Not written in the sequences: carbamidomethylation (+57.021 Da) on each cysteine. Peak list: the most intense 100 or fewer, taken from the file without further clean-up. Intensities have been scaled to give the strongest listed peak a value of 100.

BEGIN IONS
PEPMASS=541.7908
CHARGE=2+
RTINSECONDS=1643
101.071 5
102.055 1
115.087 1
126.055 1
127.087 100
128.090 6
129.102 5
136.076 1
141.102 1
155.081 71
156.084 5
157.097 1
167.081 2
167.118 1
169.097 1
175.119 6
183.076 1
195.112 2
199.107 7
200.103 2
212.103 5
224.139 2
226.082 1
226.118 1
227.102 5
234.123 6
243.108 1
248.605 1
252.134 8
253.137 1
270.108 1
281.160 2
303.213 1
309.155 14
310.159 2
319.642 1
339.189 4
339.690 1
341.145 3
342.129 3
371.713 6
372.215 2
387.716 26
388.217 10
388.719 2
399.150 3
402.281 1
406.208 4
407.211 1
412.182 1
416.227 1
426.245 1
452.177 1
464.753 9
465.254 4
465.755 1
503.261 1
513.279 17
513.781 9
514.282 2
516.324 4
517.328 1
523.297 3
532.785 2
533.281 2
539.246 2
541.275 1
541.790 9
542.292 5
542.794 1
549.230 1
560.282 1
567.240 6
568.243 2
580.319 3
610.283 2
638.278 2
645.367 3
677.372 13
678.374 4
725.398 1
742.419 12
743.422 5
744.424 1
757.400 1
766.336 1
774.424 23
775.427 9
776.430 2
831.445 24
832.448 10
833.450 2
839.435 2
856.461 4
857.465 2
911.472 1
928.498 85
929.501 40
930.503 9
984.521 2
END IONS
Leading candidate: GPPGPPGPPGPR
Certainty: probable
Other possibilities: PGPGPPGPPGPR, outside chance
Elemental formula: C49H75N15O13; Theoretical neutral mass: 1081.5669 Da; Order not fixed by the main ion series: P9-P11
Fragment matches for the first candidate: a(2) 127.09; y(10) 928.50; b(2) 155.08; y(10) M+1 929.50; y(8)(2+) 387.72; y(9) 831.45; y(8) 774.42; y(11)(2+) 513.28; b(4) 309.16; y(7) 677.37; y(8)(2+) M+1 388.22; y(9) M+1 832.45; precursor(2+) 541.79; y(10) M+2 930.50; y(10)(2+) 464.75; y(8) M+1 775.43; y(11)(2+) M+1 513.78; b(3) 252.13; y(1) 175.12; b(3)-H2O 234.12; a(2) M+1 128.09; precursor(2+) M+1 542.29; b(2) M+1 156.08; b(5) 406.21; y(10)(2+) M+1 465.25; y(7)(2+) 339.19; y(7) M+1 678.37; y(6) 580.32; y(5) 523.30; a(4) 281.16; a(3) 224.14; y(11)(2+) M+2 514.28; b(4) M+1 310.16; PP internal 195.11; y(9) M+2 833.45; precursor-H2O(2+) 532.79; y(8)(2+) M+2 388.72; y(8) M+2 776.43; precursor(2+) M+2 542.79; b(7) 560.28; y(7)(2+) M+1 339.69; y(4) 426.25; y(8)-NH3 757.40; b(6) 503.26; y(9)(2+) 416.23; y(10)-NH3 911.47; y(10)(2+) M+2 465.76; b(3) M+1 253.14; PP-CO internal 167.12; b(5) M+1 407.21

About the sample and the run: Sample species: Homo sapiens. Experimental condition: method: strong cation exchange fractionation; extract: strong cation exchange peptide fraction; fraction: SCX fraction 4. MS/MS fragmentation: HCD.